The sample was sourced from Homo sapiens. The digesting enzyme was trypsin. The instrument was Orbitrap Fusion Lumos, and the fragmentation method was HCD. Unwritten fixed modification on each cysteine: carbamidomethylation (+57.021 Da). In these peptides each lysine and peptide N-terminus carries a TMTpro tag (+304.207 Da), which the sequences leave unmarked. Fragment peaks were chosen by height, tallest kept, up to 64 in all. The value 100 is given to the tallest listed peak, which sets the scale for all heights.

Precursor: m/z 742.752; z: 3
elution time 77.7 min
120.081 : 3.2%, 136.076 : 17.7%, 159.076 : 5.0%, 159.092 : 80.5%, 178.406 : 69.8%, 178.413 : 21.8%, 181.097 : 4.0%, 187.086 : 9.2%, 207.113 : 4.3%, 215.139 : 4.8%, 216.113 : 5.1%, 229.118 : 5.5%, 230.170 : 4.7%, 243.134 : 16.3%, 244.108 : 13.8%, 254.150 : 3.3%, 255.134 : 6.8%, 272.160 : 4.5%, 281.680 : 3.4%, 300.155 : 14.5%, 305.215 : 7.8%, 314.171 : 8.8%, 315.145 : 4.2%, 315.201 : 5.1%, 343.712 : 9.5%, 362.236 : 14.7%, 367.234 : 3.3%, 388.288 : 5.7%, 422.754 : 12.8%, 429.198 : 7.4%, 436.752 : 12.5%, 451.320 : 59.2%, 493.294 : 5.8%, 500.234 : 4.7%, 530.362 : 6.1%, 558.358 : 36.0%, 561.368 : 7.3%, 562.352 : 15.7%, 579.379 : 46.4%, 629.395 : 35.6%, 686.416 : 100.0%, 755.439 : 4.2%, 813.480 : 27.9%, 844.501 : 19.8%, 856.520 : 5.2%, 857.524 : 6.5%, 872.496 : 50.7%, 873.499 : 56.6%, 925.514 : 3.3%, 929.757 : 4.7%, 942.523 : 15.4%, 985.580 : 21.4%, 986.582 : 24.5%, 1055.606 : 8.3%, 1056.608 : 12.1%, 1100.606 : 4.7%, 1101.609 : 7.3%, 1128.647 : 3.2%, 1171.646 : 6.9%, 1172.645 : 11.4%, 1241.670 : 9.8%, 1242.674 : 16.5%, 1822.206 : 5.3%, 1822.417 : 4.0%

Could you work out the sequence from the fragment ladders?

From precursor m/z 742.752 and charge 3+, the neutral mass comes to 2225.234 Da.

y series, read from the C-terminus, beginning at water plus a proton (19.018):
y1 451.320: +432.302 = K(+304.21)
y2 579.379: +128.059 = Q
y4 813.480: +234.101 = a gap, perhaps A + Y, or F + S, or H + P
y5 942.523: +129.043 = E
y6 1055.606: +113.083 = L/I
y(n) 1241.670: +186.064 = a gap, perhaps W, or A + D, or E + G
Gap from the last y ion to MH+: 984.57 = a gap of unknown composition

b series (read from the N-terminus; start 1.007, a proton):
b1 362.236: +361.229 = G with the terminal +304.21
b3 558.358: +196.122 = a gap, perhaps P + V
b4 629.395: +71.037 = A
b5 686.416: +57.021 = G
b6 872.496: +186.080 = W
b7 985.580: +113.084 = L/I
b8 1100.606: +115.026 = a gap consistent with D
b9 1171.646: +71.040 = A

Reading, N- to C-terminus: G(196.122 Da)AGWL(115.026 Da)ALE(234.101 Da)QK (unresolved stretches are given as masses). L is written for L/I.

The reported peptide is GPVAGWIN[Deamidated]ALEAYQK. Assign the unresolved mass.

Gap 196.122 -> PV (196.121)
Gap 115.026 -> N[Deamidated] (115.027)
Gap 234.101 -> AY (234.100)
The whole peptide comes to 2225.234 Da, against 2225.234 measured.

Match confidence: near certain
Ions assigned:
y1 +K	451.320
y2 +Q	579.379
y4 +AY	813.480
y5 +E	942.523
y6 +L	1055.606
y8 +N[Deamidated]A	1241.670
b1 +G	362.236
b3 +PV	558.358
b4 +A	629.395
b5 +G	686.416
b6 +W	872.496
b7 +I	985.580
b8 +N[Deamidated]	1100.606
b9 +A	1171.646
y2-H2O	561.368
y2-NH3	562.352
y2-NH3++	281.680
a3	530.362
a6	844.501
LE-CO internal	215.139
GW-CO internal	216.113
IN[Deamidated] internal	229.118
LE internal	243.134
GW internal	244.108
IN[Deamidated]A internal	300.155
ALE internal	314.171
AGW internal	315.145
N[Deamidated]ALE internal	429.198
Imm-Y	136.076
Imm-W	159.092
intact tag	305.215
b6 isotope	873.499
b7 isotope	986.582